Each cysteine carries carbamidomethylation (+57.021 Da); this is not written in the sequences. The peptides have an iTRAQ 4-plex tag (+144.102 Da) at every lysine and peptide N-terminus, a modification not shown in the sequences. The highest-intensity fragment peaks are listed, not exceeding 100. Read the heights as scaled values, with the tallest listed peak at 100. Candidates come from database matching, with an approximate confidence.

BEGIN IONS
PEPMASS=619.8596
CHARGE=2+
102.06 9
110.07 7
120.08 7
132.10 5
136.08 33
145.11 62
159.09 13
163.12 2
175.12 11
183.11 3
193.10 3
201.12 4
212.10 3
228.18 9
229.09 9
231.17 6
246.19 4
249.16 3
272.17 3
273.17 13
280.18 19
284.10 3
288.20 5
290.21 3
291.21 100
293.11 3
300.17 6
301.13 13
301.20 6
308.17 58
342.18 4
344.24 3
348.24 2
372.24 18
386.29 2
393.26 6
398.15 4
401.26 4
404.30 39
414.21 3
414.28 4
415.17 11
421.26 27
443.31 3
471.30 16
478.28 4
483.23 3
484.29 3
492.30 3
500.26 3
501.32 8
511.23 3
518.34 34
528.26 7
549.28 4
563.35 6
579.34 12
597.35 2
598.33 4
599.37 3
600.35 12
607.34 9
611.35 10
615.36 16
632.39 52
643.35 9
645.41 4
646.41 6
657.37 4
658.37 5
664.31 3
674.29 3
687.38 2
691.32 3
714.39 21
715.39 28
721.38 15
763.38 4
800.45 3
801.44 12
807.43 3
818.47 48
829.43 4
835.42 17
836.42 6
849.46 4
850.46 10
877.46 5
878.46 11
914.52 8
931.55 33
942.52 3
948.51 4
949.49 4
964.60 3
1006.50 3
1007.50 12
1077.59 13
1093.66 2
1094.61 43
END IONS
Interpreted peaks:
136.08	Imm-Y
145.11	whole tag
159.09	Imm-W
229.09	int NN
272.17	int LW-28
280.18	a1
291.21	y1
300.17	int LW
301.13	int WN
308.17	b1
342.18	int NNI
386.29	y2-18
393.26	a2
404.30	y2
414.21	int LWN
415.17	int WNN
421.26	b2
501.32	y3-17
518.34	y3
528.26	int LWNN
579.34	a3
607.34	b3
611.35	precursor-17^2
615.36	y4-17
632.39	y4
721.38	b4
801.44	y5-17
807.43	a5
818.47	y5
835.42	b5
914.52	y6-17
931.55	y6
948.51	b6
Best candidate: YLWNNIK, probability 99%
Monoisotopic mass: 1237.7063 Da
Error: -1.3 ppm
Matched intensity: 62%
Order not fixed by the main ion series: none

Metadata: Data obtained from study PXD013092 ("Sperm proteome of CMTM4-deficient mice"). Sample: Mus musculus. Peptides were produced with trypsin as the protease. Acquisition was done on Q Exactive.